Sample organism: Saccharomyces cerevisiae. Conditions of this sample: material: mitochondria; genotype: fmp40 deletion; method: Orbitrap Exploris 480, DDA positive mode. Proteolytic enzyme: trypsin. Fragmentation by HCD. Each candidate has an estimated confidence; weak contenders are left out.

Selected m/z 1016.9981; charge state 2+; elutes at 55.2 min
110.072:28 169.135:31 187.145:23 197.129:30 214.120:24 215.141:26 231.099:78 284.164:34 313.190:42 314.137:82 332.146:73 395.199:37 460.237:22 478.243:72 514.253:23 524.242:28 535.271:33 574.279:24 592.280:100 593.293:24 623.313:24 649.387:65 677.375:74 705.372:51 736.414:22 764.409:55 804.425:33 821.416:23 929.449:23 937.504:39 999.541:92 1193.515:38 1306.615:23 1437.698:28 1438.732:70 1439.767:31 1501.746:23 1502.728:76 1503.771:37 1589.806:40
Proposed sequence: TETLSPVIDYQYVETM(+15.99)K
Confidence: very likely, 90%
Chemical formula: C90H141N19O32S | Backbone bonds with an ion: 6 of 16 | Stretches of unproven order: T1-E2, L4-S5, P6-Y12, T15-K17
Annotated peaks:
b2	231.10
internal SPV	284.16
b3-H2O	314.14
b3	332.15
y3	395.20
b5-H2O	514.25
y4	524.24
y5	623.31
y12	1501.75